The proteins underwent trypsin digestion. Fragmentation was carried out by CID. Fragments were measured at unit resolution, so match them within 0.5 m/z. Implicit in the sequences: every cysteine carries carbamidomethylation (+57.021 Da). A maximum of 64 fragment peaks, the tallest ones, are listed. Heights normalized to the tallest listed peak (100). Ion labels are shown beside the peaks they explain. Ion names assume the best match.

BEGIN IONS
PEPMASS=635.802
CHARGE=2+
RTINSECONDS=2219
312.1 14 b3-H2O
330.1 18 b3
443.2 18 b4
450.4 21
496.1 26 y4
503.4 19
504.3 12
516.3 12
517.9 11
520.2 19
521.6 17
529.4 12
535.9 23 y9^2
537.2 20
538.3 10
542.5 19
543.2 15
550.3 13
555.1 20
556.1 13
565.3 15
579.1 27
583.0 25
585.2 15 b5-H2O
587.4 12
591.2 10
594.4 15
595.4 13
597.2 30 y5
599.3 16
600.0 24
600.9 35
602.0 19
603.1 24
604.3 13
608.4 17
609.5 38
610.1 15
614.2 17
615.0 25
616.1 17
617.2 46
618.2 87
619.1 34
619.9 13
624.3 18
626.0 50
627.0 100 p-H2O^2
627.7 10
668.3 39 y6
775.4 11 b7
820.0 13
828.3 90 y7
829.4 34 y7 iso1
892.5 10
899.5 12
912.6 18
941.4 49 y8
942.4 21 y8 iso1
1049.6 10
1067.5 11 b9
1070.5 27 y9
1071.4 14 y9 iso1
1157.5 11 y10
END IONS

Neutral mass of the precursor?
1269.589 Da, i.e. (m/z − 1.00728) × 2.

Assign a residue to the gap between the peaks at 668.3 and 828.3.
A residue mass of 160.0, that of cysteine (C) with carbamidomethylation, matches the observed gap of 160.0.

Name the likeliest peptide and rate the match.
1) LSELCATYEGK | very high, 99%